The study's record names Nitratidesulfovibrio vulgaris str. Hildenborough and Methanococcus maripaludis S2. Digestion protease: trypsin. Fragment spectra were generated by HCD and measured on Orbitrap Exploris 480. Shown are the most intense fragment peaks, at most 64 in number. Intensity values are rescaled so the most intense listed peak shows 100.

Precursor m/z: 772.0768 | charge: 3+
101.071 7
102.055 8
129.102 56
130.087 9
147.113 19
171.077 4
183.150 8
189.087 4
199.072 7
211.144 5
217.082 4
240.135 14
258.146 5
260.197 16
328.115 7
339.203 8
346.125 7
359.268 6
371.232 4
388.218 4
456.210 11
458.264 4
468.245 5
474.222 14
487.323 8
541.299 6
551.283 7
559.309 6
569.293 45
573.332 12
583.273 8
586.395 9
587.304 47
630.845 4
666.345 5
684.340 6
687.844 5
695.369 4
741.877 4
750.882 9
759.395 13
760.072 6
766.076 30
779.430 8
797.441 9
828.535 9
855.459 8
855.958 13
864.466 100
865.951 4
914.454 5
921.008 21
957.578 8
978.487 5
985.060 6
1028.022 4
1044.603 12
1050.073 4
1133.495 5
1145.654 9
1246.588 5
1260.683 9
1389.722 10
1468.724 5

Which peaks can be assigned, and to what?
101.071: imm(Q), 102.055: a1, 129.102: y1-H2O, 130.087: y1-NH3, 147.113: y1, 183.150: internal IP-CO, 189.087: a2, 199.072: b2-H2O, 211.144: internal IP, 217.082: b2, 240.135: internal EK-H2O, 258.146: internal EK, 260.197: y2, 328.115: b3-H2O, 339.203: internal PIQ, 346.125: b3, 359.268: y3, 371.232: internal EKI, 456.210: b4-H2O, 458.264: internal SEKI, 468.245: internal PIQE, 474.222: b4, 487.323: y4, 559.309: a5, 569.293: b5-H2O, 573.332: y10++, 583.273: internal PIQED, 586.395: y5, 587.304: b5, 630.845: y11++, 666.345: b6-H2O, 695.369: y12++, 750.882: y13-NH3++, 759.395: y13++, 766.076: precursor-H2O+++, 779.430: b7-H2O, 797.441: b7, 828.535: y7, 855.459: y15-H2O++, 855.958: y15-NH3++, 864.466: y15++, 914.454: b16++, 921.008: y16++, 957.578: y8, 978.487: b17++, 985.060: y17++, 1028.022: b18++, 1044.603: y9, 1145.654: y10, 1260.683: y11, 1389.722: y12

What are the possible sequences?
ESEKIPIQEDTSENKVQVIK - confident

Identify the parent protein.
Conserved hypothetical Archael protein (MMP1533, Q6LX20, Methanococcus maripaludis), residues 40 to 59.

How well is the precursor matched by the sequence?
Compared with the calculated m/z (772.0761), the error amounts to +0.9 ppm.

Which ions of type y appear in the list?
y1, y2, y3, y4, y5, y7, y8, y9, y10, y11, y12, y13, y15, y16 and y17.